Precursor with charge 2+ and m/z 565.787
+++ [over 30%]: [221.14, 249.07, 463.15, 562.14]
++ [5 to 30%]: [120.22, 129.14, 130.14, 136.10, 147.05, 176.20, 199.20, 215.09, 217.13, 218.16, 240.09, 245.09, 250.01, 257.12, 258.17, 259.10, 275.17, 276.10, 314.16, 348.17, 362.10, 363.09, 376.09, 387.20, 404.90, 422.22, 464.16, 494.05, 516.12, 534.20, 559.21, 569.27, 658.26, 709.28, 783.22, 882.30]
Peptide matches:
- [Ammonia-loss]-QHVDVFFQK | near certain
Modified residues: ammonia loss on the N-terminus | Formula: C54H75N13O14 | Explained intensity: 63% | Bond coverage: 7 of 8 | Source protein: A-type potassium channel modulatory protein KCNIP1 (Kcnip1, Q9JJ57) | Location: 184-192 | Taxon: Mus musculus | Stretches of unproven order: Q1-H2
Interpreted peaks:
- y(1) +K, 147.05
- y(2) +Q, 275.17
- y(3) +F, 422.22
- y(4) +F, 569.27
- y(6) +DV, 783.22
- y(7) +V, 882.30
- b(2) +[Ammonia-loss]-QH, 249.07
- b(3) +V, 348.17
- b(4) +D, 463.15
- b(5) +V, 562.14
- b(6) +F, 709.28
- y(2)-18, 257.12
- y(2)-17, 258.17
- a(2), 221.14
- a(5), 534.20
- b(4) 13C, 464.16

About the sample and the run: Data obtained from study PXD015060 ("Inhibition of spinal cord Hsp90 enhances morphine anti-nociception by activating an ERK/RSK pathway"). In terms of species, the sample is from Mus musculus. Conditions of this sample: material: spinal cord lysate; extract: SDS-PAGE gel slice, in-gel trypsin digest. MS instrument: Orbitrap Fusion Lumos. Fragments were measured at unit resolution, so match them within 0.5 m/z.